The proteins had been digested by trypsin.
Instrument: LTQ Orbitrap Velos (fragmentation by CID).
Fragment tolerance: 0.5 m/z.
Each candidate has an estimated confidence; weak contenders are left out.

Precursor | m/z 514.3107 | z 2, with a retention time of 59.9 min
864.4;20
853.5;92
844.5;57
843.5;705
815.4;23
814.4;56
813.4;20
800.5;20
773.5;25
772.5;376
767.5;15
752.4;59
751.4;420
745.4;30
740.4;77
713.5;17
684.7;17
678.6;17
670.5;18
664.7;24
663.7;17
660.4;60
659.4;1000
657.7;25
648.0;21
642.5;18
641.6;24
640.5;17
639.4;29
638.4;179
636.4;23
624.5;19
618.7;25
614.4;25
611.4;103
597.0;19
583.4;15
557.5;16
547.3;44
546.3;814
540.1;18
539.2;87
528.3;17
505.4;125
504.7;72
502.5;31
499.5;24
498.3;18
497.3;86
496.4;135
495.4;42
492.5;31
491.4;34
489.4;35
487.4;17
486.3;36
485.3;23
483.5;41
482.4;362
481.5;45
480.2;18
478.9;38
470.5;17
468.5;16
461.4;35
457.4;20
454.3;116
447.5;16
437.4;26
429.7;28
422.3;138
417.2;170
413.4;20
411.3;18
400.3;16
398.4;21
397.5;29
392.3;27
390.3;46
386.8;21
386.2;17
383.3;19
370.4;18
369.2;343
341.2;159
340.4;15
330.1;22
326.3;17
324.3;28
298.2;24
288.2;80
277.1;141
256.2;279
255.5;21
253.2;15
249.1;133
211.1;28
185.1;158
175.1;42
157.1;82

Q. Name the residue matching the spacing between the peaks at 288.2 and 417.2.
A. The difference is 129.0, which corresponds to glutamate (E), residue mass 129.0.

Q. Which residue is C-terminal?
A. Arginine (R).

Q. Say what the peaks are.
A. 175.1: y1 | 288.2: y2 | 417.2: y3 | 546.3: y4 | 659.4: y5 | 772.5: y6 | 843.5: y7 | 422.3: y7(2+) | 185.1: b2 | 256.2: b3 | 369.2: b4 | 482.4: b5 | 611.4: b6 | 740.4: b7 | 853.5: b8 | 341.2: a4 | 454.3: a5 | 157.1: y1-H2O or a2 | 505.4: precursor-H2O(2+) | 370.4: b4 iso1 | 483.5: b5 iso1 | 547.3: y4 iso1 | 660.4: y5 iso1 | 773.5: y6 iso1 | 844.5: y7 iso1

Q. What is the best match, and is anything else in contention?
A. LAAILEELR
Estimated confidence: 99%
Next best: -

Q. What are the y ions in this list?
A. y1, y2, y3, y4, y5, y6 and y7.

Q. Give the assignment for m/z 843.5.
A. It is y7 at m/z 843.5: the last 7 residues (AILEELR), charge 1+.

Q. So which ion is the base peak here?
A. The signal at m/z 659.4 is annotated y5: the last 5 residues (LEELR), charge 1+.